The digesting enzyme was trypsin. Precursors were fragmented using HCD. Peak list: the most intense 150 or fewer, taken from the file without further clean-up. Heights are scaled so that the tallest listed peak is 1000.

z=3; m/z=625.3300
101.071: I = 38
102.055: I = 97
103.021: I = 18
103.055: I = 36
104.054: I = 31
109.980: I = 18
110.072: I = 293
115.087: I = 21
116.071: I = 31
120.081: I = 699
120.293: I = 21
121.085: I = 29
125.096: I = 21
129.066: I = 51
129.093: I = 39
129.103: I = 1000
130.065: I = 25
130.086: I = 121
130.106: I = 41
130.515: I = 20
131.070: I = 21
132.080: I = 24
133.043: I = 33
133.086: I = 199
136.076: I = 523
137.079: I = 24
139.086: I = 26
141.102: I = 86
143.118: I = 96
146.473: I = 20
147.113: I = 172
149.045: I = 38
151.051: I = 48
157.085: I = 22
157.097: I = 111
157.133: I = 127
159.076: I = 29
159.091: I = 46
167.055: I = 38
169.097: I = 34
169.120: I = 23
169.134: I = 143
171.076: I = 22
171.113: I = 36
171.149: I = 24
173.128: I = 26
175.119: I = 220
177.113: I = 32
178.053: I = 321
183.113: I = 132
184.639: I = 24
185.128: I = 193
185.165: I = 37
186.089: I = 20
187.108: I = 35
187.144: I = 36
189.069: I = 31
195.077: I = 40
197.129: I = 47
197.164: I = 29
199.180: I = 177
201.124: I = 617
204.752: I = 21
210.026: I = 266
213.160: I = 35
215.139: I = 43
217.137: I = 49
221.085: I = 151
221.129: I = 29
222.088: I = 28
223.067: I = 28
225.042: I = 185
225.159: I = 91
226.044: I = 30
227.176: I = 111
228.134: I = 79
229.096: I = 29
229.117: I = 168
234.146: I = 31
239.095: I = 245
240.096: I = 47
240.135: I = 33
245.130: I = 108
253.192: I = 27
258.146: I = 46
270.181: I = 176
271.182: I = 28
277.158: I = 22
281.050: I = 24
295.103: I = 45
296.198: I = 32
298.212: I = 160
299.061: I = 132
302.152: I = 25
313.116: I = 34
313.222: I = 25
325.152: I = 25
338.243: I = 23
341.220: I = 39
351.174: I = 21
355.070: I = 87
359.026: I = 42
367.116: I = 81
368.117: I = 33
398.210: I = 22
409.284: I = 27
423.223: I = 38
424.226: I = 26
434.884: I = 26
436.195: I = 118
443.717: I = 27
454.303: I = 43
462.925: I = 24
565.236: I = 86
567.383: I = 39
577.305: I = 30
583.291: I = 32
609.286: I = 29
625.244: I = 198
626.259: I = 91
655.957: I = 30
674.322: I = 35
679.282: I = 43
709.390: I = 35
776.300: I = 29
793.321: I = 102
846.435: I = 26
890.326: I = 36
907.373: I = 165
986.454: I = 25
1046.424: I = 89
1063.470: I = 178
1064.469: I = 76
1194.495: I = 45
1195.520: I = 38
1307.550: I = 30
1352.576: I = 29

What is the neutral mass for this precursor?
From (m/z − 1.00728) × 3 we get 1872.968 Da.

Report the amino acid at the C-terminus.
Arginine (R).

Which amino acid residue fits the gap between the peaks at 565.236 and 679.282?
The gap comes to 114.046. The residue that fits is asparagine (N), residue mass 114.043.

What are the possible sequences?
  GVLIALLMGVNNNETC[Carbamidomethyl]R	90%

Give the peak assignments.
{"102.06": "E immonium", "104.05": "M immonium", "129.10": "a2", "130.11": "a2 M+1", "133.04": "C(cam) immonium", "139.09": "b2-H2O", "157.10": "b2", "175.12": "y1", "270.18": "b3", "271.18": "b3 M+1", "298.21": "LIA internal", "302.15": "LMG internal", "436.20": "y3", "454.30": "b5", "565.24": "y4", "567.38": "b6", "679.28": "y5", "776.30": "y6-NH3", "793.32": "y6", "890.33": "y7-NH3", "907.37": "y7", "1046.42": "y9-NH3", "1063.47": "y9", "1064.47": "y9 M+1", "1194.50": "y10"}

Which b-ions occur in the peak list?
b2, b3, b5 and b6.